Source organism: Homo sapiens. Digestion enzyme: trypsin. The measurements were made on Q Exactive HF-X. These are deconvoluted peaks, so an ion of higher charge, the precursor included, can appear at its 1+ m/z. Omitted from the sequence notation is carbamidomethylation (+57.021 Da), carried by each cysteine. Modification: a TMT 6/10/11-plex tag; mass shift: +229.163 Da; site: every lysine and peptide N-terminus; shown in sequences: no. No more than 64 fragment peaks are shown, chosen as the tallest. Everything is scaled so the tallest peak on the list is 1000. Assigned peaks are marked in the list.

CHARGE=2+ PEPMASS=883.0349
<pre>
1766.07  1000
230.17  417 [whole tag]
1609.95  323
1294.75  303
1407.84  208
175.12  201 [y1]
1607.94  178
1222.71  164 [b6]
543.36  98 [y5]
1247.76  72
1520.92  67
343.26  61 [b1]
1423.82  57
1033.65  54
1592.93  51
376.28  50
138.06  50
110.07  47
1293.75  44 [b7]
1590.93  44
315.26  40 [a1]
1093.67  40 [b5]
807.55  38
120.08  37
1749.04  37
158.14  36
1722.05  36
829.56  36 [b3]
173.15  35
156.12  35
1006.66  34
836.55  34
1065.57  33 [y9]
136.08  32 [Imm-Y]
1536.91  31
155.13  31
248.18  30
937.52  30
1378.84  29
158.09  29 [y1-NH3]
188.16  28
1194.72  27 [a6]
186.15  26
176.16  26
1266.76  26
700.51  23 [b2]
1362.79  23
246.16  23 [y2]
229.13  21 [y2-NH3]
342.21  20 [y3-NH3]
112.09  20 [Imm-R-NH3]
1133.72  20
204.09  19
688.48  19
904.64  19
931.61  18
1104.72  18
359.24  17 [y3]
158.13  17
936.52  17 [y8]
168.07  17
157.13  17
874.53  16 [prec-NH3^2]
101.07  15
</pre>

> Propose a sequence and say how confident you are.
1. LKETYEALLAR | confident, 99%

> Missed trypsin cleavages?
Missed cleavage count: 1; located after K2.

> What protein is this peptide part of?
Structural maintenance of chromosomes protein 2 (SMC2, O95347), residues 492 to 502.

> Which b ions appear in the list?
b1, b2, b3, b5, b6 and b7.

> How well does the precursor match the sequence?
The expected m/z is 883.0348, making the error +0.1 ppm.